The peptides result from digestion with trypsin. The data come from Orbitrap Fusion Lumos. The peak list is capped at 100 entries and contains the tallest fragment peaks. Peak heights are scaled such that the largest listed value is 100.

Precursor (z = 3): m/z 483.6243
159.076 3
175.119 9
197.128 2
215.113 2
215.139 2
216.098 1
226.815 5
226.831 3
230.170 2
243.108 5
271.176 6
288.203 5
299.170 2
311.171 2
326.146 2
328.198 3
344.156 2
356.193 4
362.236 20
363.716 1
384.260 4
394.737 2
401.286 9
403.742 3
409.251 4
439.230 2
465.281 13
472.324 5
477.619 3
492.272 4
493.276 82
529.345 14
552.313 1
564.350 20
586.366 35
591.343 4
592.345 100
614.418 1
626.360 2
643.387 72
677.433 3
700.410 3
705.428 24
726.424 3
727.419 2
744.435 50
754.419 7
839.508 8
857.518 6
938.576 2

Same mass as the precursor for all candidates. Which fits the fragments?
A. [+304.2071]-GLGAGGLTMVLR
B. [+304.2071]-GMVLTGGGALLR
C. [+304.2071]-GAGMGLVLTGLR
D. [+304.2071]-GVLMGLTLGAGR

B, i.e. [+304.2071]-GMVLTGGGALLR. b and y ions matched: 3 for A, 13 for B, 3 for C and 4 for D.

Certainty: 99%
Peak annotations:
175.119  y1
288.203  y2
401.286  y3
472.324  y4
529.345  y5
586.366  y6
643.387  y7
744.435  y8
857.518  y9
362.236  b1
493.276  b2
592.345  b3
705.428  b4
271.176  y2-NH3
384.260  y3-NH3
626.360  y7-NH3
726.424  y8-H2O
363.716  y8-H2O++
839.508  y9-H2O
938.576  y10-H2O
465.281  a2
564.350  a3
677.433  a4
477.619  parent-H2O+++
159.076  int TG
197.128  int LT-H2O
215.139  int LT
216.098  int TGG
243.108  int GGGA
299.170  int GGAL